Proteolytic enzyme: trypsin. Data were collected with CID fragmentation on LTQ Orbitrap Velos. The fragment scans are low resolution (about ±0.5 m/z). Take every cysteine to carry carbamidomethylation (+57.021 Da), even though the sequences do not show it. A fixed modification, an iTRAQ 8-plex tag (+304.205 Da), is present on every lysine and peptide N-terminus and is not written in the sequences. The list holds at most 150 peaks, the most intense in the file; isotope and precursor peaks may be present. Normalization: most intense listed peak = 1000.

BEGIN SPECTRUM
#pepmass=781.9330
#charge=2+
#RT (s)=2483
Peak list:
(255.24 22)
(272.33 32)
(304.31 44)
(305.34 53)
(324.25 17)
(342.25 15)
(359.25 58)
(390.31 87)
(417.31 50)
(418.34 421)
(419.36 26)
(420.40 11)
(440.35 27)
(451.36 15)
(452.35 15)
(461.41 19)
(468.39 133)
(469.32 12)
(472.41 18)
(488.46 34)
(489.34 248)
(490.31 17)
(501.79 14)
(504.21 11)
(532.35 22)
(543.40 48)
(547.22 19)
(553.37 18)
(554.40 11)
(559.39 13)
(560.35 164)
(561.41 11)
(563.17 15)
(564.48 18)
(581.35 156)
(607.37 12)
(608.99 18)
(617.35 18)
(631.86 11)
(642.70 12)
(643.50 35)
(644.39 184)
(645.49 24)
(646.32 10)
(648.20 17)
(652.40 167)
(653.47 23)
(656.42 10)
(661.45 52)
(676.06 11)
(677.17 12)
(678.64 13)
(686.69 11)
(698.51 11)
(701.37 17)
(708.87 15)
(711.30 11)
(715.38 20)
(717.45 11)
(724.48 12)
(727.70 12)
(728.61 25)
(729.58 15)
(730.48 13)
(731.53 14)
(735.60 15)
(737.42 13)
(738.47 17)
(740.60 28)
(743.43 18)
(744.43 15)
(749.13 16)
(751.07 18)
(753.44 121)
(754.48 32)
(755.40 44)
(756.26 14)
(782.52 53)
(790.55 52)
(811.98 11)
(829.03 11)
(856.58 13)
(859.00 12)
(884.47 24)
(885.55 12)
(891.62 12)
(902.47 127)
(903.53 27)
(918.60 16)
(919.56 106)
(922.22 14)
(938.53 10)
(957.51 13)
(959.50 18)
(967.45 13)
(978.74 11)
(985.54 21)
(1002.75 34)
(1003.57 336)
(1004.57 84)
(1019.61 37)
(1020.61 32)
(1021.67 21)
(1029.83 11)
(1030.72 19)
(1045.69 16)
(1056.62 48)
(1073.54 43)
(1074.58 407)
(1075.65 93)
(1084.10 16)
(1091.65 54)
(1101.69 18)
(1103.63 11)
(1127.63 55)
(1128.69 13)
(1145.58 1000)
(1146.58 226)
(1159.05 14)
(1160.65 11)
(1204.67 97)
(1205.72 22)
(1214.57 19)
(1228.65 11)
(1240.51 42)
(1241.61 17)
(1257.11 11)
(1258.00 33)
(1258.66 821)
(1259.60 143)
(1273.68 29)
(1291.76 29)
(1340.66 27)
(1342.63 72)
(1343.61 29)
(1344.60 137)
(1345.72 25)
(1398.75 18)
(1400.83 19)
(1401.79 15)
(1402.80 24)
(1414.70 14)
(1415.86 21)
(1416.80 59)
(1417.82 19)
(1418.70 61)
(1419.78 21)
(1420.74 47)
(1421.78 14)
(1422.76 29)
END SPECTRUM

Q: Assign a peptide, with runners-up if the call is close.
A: LAATEETAISPR (confidence 99%)

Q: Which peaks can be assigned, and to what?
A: {"1145.58": "y11+", "418.34": "b1+", "1074.58": "y10+", "1003.57": "y9+", "489.34": "b2+", "1146.58": "y11+ iso1", "644.39": "y6+", "560.35": "b3+", "902.47": "y8+", "919.56": "b6+", "1204.67": "b9+", "1075.65": "y10+ iso1", "390.31": "a1+", "1004.57": "y9+ iso1", "359.25": "y3+", "1127.63": "y11-H2O+", "1091.65": "b8+", "661.45": "b4+", "790.55": "b5+", "1056.62": "y10-H2O+", "543.40": "y5+", "755.40": "y7-H2O+", "1073.54": "b8-H2O+", "643.50": "b4-H2O+", "272.33": "y2+", "1020.61": "b7+", "1291.76": "b10+", "1273.68": "b10-H2O+", "903.53": "y8+ iso1", "419.36": "b1+ iso1", "645.49": "y6+ iso1", "884.47": "y8-H2O+", "1205.72": "b9+ iso1", "532.35": "a3+", "255.24": "y2-NH3+", "985.54": "y9-H2O+", "1021.67": "b7+ iso1", "490.31": "b2+ iso1", "756.26": "y7-H2O+ iso1", "1128.69": "y11-H2O+ iso1", "885.55": "y8-H2O+ iso1", "561.41": "b3+ iso1"}